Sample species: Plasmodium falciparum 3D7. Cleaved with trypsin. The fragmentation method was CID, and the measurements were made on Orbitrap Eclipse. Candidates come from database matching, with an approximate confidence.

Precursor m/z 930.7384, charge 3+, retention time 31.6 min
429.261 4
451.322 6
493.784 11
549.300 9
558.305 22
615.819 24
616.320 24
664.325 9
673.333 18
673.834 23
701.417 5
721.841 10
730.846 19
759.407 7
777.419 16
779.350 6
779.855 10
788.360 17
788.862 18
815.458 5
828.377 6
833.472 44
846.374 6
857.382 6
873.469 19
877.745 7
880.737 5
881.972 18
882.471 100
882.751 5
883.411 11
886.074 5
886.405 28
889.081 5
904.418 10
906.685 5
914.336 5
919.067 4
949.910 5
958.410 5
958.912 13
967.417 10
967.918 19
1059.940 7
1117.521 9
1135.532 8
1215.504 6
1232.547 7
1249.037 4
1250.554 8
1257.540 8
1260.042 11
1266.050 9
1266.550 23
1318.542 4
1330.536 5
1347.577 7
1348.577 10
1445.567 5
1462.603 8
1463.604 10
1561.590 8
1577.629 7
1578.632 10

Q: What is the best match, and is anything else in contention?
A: {"[TMTpro]-NRS[Phospho]DNEDDDDDEERSYK[TMTpro]": "99%"}

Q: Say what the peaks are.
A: 451.322 is y1, 701.417 is y3, 429.261 is y4^2+, 493.784 is y5^2+, 558.305 is y6^2+, 615.819 is y7^2+, 673.333 is y8^2+, 730.846 is y9^2+, 788.360 is y10^2+, 967.417 is y13^2+, 857.382 is b4, 1215.504 is b7, 1330.536 is b8, 549.300 is y6-H2O^2+, 664.325 is y8-H2O^2+, 721.841 is y9-H2O^2+, 779.350 is y10-H2O^2+, 958.410 is y13-H2O^2+, 958.912 is y13-NH3^2+, 759.407 is b4-H3PO4, 1117.521 is b7-H3PO4, 1232.547 is b8-H3PO4, 1347.577 is b9-H3PO4, 1462.603 is b10-H3PO4, 1577.629 is b11-H3PO4, 616.320 is y7^2+ 13C, 673.834 is y8^2+ 13C, 779.855 is y10-H2O^2+ 13C, 788.862 is y10^2+ 13C, 967.918 is y13^2+ 13C, 1348.577 is b9-H3PO4 13C, 1463.604 is b10-H3PO4 13C, 1578.632 is b11-H3PO4 13C

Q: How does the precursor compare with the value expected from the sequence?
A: The calculated m/z comes out at 930.7376, for an error of +0.8 ppm.